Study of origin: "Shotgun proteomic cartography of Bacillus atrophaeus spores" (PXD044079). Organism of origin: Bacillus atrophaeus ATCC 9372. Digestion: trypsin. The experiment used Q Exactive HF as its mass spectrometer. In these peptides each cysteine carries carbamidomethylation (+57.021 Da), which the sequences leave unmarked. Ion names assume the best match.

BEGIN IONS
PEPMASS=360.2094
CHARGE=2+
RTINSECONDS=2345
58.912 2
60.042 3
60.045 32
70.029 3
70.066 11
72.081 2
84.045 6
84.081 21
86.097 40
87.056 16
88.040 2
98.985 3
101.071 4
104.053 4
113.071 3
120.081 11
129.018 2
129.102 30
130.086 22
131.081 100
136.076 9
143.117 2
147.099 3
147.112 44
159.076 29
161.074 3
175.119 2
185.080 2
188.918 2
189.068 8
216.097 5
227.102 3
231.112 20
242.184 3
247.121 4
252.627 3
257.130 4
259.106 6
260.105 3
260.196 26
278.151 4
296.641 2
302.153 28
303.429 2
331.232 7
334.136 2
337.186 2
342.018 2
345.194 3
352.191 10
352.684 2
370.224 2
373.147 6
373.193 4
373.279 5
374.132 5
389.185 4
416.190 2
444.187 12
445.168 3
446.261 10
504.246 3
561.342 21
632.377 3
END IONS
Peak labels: y1 +K at 147.112 | y2 +I at 260.196 | y3 +I at 373.279 | y5 +GM at 561.342 | y6 +A at 632.377 | b2 +SA at 159.076 | b3 +G at 216.097 | y1-18 at 129.102 | y1-17 at 130.086 | y2-18 at 242.184 | a1 at 60.045 | a2 at 131.081 | int(GM-28) at 161.074 | int(GM) at 189.068 | int(AGM) at 260.105 | int(GMI) at 302.153 | imm K-17 at 84.081 | imm L/I at 86.097 | imm M at 104.053
Top candidate: SAGMIIK (prob. 99%)
Molecular formula: C31H58N8O9S; Monoisotopic mass: 718.4047 Da; Explained intensity: 67%; Bond coverage: 6 of 6; Species: Bacillus atrophaeus; Observed mass: 718.404 Da